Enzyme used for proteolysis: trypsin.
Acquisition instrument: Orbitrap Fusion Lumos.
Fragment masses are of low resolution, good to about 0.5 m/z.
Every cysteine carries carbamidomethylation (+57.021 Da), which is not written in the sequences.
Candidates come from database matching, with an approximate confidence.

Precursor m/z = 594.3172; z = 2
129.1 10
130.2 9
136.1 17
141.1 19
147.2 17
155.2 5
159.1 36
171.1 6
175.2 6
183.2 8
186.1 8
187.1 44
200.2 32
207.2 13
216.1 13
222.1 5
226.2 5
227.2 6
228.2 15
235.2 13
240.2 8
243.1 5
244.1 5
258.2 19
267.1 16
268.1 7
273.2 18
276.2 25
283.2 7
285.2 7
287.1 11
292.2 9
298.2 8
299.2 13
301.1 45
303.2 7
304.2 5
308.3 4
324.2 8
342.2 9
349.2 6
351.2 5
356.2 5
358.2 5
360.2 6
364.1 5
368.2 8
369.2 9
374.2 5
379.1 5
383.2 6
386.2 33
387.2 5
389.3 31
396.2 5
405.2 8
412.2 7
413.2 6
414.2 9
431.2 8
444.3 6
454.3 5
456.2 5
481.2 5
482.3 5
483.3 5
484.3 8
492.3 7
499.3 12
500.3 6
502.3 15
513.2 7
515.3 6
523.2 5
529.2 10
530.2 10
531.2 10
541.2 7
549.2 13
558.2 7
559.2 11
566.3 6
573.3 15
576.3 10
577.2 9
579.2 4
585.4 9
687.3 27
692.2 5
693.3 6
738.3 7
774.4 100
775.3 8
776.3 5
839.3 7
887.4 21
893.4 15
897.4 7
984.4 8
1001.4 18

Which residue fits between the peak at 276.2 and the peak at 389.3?
Taking the difference yields 113.1, in agreement with leucine or isoleucine (L/I), residue mass 113.1.

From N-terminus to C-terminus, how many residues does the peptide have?
It has 11 residues.

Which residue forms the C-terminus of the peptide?
K, lysine.

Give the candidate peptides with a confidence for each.
GENLSNALIEK
Confidence: 0.99

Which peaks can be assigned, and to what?
129.1  y1-H2O
147.2  y1
159.1  a2
187.1  b2
258.2  y2-H2O
273.2  a3
276.2  y2
283.2  b3-H2O
287.1  y5²⁺
301.1  b3
386.2  a4
389.3  y3
396.2  b4-H2O
414.2  b4
502.3  y4
573.3  y5
585.4  p-H2O²⁺
687.3  y6
774.4  y7
775.3  y7 iso1
887.4  y8
1001.4  y9